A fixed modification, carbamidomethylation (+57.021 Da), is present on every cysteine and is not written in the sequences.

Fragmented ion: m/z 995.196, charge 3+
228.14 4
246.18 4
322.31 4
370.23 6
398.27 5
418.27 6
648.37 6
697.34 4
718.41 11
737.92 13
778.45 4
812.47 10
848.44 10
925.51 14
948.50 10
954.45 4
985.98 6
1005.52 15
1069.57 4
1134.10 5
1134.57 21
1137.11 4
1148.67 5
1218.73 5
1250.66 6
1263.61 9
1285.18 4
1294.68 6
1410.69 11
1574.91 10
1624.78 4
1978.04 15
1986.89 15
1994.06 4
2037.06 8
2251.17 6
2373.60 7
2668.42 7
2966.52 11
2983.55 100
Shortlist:
- NLAVSQVVHKAVLDVFEEGTEASAATAVK (highly likely)
Modified residues: none
Molecular formula: C131H215N35O44
Explained intensity: 35%
Species: Homo sapiens
Order not fixed by the main ion series: N1-L2, A3-L13, T20-E21, A22-A25, T26-A27, V28-K29
Explained peaks: 246.18 = y2; 418.27 = y4; 718.41 = y8; 948.50 = y10; 1005.52 = y11; 1134.57 = y12; 1263.61 = y13; 1410.69 = y14; 1624.78 = y16; 228.14 = b2; 737.92 = b14++; 925.51 = b17++; 697.34 = y14-NH3++; 1285.18 = y25-NH3++; 2668.42 = y26-NH3; 778.45 = b15-H2O++

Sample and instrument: Species: Homo sapiens. Proteolytic enzyme: trypsin. Spectra were acquired on maXis.